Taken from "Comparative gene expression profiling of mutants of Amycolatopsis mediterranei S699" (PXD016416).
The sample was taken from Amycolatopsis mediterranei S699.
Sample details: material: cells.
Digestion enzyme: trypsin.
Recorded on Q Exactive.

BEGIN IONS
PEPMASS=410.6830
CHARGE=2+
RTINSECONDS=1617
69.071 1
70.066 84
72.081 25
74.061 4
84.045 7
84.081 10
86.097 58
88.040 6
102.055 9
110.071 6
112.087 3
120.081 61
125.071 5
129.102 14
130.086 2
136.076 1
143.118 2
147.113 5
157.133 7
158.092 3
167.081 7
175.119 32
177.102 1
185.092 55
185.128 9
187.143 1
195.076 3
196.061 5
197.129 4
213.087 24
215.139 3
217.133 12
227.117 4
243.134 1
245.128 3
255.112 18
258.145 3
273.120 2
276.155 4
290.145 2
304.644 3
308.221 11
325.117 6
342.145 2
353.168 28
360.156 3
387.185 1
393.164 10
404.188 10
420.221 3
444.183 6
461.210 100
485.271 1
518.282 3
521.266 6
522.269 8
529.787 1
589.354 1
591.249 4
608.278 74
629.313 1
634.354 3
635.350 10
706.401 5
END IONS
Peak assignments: y4 (461.210), Imm-P (70.066), y5 (608.278), Imm-F (120.081), a2 (185.092), y1 (175.119), y6²⁺ (353.168), b2 (213.087), PF-CO internal (217.133), y3 (404.188), a1 (88.040), y4-NH3 (444.183), y5-NH3 (591.249), y5²⁺ (304.644), b2-H2O (195.076), Imm-R-NH3 (112.087), b3 (360.156), PF internal (245.128), y1-NH3 (158.092), y2-NH3 (273.120), y2 (290.145), b3-H2O (342.145)
Best candidate: DPFGNDR, 0.99
Formula: C34H49N11O13
Monoisotopic mass: 819.3511 Da
Cleavages seen: 6 of 6
Source protein: YceI-like protein (RAM_22100, A0A9R0U9P0)